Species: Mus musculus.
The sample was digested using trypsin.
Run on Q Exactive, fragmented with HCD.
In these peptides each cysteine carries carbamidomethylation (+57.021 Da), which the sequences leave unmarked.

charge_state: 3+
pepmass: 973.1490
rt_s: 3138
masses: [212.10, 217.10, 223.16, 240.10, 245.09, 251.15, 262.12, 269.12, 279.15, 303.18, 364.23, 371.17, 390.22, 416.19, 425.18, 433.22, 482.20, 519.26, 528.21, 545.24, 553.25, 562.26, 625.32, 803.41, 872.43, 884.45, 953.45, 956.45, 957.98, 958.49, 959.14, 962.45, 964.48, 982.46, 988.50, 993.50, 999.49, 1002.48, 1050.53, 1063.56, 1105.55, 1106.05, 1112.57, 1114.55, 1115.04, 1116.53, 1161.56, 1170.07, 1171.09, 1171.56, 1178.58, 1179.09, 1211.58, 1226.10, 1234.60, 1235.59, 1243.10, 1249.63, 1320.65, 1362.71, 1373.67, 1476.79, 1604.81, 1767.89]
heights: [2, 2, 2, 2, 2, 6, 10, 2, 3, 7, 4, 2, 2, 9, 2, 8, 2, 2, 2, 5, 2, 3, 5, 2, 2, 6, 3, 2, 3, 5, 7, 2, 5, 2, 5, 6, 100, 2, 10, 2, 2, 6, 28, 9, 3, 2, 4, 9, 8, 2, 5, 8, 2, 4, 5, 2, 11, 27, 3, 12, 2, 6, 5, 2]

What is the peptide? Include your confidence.
FNK[Carbamyl]EQQNAFYEILHLPNLNEEQR 90%

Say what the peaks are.
internal PN (212.10); internal LH-CO (223.16); b2-NH3 (245.09); internal LH (251.15); b2 (262.12); y2 (303.18); internal ILH (364.23); internal QQN (371.17); b3-NH3 (416.19); b3 (433.22); b4-NH3 (545.24); b4 (562.26); y10^2+ (625.32); y14^2+ (884.45); y15^2+ (957.98); y15^2+ 13C (958.49); y8-NH3 (982.46); y16^2+ (993.50); y8 (999.49); y17^2+ (1050.53); y18-H2O^2+ (1105.55); y18-NH3^2+ (1106.05); y9 (1112.57); y18^2+ (1114.55); b19-H2O^2+ (1170.07); y19^2+ (1178.58); b19^2+ (1179.09); b20-H2O^2+ (1234.60); y20^2+ (1243.10); y10 (1249.63); y11 (1362.71); y13 (1604.81); y14 (1767.89)